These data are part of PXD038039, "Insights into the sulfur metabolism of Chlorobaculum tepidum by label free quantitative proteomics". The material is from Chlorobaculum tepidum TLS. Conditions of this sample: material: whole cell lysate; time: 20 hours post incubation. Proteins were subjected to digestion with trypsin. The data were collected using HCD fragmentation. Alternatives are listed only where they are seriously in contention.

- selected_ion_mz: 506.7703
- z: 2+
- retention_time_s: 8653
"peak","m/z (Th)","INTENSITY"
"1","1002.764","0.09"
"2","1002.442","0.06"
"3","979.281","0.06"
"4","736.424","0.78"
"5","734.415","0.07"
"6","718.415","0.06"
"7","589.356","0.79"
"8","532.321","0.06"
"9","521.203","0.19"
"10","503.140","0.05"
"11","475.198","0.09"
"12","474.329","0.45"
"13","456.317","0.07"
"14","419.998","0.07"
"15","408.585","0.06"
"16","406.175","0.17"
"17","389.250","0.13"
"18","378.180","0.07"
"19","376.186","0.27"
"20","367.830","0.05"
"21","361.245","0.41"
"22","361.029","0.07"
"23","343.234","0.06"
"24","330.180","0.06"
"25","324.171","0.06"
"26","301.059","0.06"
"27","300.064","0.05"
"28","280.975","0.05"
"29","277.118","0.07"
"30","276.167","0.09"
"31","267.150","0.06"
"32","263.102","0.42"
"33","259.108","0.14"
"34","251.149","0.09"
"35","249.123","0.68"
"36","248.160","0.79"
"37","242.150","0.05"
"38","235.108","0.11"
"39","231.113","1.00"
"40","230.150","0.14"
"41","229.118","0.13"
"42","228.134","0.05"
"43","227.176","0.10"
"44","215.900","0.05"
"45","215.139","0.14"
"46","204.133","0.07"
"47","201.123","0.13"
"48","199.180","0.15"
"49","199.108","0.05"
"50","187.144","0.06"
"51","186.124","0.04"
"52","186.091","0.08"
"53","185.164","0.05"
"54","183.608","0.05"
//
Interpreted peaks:
ion	m/z
int LT-CO	187.14
int LL-CO	199.18
int DL-CO	201.12
int LT	215.14
int LL	227.18
int DL	229.12
y2-H2O	230.15
int FD-CO	235.11
y2	248.16
a2	249.12
b2-H2O	259.11
int FD	263.10
b2	277.12
y3-H2O	343.23
y3	361.25
int FDL	376.19
b3-H2O	406.18
y4-H2O	456.32
y4	474.33
b4-H2O	521.20
y5	589.36
y6-H2O	718.42
y6	736.42
Putative peptide: EFFDLLTK 0.99
Mass error: -1.6 ppm; Observed mass: 1011.526 Da